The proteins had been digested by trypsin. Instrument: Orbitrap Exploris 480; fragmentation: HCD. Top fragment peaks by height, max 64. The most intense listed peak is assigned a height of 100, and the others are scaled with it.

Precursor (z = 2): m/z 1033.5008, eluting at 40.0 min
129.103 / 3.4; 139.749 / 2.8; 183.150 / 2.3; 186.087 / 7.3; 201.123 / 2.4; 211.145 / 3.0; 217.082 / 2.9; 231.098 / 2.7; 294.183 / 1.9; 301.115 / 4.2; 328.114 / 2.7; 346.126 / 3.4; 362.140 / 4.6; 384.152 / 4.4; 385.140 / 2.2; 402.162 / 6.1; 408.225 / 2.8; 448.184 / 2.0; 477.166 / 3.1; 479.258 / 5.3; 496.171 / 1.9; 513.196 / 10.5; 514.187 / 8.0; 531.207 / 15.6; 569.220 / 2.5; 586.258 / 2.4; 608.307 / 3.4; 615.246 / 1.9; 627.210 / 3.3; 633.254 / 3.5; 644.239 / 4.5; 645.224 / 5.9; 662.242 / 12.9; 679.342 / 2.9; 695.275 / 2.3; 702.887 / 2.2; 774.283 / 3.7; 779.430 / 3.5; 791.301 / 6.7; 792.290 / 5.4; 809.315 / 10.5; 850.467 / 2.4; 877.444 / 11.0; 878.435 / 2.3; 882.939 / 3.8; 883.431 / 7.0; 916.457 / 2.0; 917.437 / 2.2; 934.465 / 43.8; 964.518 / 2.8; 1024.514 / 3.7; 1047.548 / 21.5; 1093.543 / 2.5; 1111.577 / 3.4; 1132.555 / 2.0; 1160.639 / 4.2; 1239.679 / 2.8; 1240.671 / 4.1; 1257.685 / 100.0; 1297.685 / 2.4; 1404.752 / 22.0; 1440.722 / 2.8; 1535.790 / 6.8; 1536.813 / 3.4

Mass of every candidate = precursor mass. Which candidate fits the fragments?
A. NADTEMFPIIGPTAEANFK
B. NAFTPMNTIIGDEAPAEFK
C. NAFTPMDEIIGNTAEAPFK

A

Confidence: very high
Fragment annotation:
  129.103 y1-H2O
  183.150 int. PI-CO
  186.087 b2
  211.145 int. PI
  217.082 int. DT
  231.098 int. TE
  294.183 y2
  301.115 b3
  328.114 int. DTE-H2O
  346.126 int. DTE
  362.140 int. TEM
  384.152 b4-H2O
  385.140 b4-NH3
  402.162 b4
  408.225 y3
  477.166 int. DTEM
  479.258 y4
  513.196 b5-H2O
  514.187 b5-NH3
  531.207 b5
  608.307 y5
  644.239 b6-H2O
  645.224 b6-NH3
  662.242 b6
  679.342 y6
  702.887 y13^2
  791.301 b7-H2O
  792.290 b7-NH3
  809.315 b7
  877.444 y8
  883.431 y16^2
  916.457 y9-H2O
  917.437 y9-NH3
  934.465 y9
  1047.548 y10
  1132.555 b10
  1160.639 y11
  1239.679 y12-H2O
  1240.671 y12-NH3
  1257.685 y12
  1404.752 y13
  1535.790 y14